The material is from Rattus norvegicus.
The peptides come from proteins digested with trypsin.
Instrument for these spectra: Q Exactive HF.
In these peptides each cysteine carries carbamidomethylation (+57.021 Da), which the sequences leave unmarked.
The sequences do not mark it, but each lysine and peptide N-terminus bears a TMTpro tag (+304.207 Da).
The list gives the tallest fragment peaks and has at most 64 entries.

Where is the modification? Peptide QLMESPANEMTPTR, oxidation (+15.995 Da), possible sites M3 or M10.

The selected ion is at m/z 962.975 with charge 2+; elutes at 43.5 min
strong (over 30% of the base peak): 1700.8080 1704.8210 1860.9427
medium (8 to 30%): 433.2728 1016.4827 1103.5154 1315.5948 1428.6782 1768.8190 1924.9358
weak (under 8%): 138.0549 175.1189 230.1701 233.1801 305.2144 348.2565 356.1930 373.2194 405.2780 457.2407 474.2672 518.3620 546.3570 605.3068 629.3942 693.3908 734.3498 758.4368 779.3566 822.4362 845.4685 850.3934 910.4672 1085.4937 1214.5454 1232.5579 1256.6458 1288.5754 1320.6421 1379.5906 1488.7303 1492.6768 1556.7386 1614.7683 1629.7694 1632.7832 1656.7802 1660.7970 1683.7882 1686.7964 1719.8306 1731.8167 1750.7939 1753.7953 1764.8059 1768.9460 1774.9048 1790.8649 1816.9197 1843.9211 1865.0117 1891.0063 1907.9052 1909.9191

Placement on M3 fits y9 at 1016.4827, y10 at 1103.5154 and y11 at 1232.5579; placement on M10 does not. The site of modification is M3; the peptide is QLM[Oxidation]ESPANEMTPTR.

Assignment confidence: 0.99
Fragment ions: p 1924.9358, b1 433.2728, y9 1016.4827, y13-CH4SO 1428.6782, y10 1103.5154, y12-CH4SO 1315.5948, y11 1232.5579, b2 546.3570, b5-CH4SO 845.4685, y5 605.3068, b4-CH4SO 758.4368, y3 373.2194, a1 405.2780, y3-NH3 356.1930, a2 518.3620, y1 175.1189, cleaved tag 305.2144, b9-CH4SO 1256.6458, y13 1492.6768, b3-CH4SO 629.3942, b9 1320.6421, b4 822.4362, y11-H2O 1214.5454, y4 474.2672, y12 1379.5906, y4-NH3 457.2407, b3 693.3908, y6 734.3498, b11-CH4SO 1488.7303